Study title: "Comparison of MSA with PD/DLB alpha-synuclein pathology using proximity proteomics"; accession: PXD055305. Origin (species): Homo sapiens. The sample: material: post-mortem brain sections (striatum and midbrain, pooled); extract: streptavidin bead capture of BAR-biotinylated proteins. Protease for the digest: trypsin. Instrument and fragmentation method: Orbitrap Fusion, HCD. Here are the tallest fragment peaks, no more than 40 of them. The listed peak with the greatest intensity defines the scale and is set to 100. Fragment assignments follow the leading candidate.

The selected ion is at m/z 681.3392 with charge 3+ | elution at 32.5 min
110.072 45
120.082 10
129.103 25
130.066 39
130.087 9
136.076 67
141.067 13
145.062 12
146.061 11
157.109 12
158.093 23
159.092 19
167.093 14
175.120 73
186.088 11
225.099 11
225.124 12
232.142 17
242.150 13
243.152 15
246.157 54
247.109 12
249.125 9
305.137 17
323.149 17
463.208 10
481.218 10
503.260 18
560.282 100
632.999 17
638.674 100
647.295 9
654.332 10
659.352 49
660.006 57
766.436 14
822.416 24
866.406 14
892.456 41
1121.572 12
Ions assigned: imm(Y) = 136.08 | y1-H2O = 157.11 | y1-NH3 = 158.09 | y1 = 175.12 | y4(2+) = 243.15 | precursor-CH4SO(3+) = 660.01 | y8-NH3 = 766.44 | b8 = 866.41
Rank 1: RSYVSSGEM[Oxidation]M[Oxidation]VGGLAPGRR [0.60]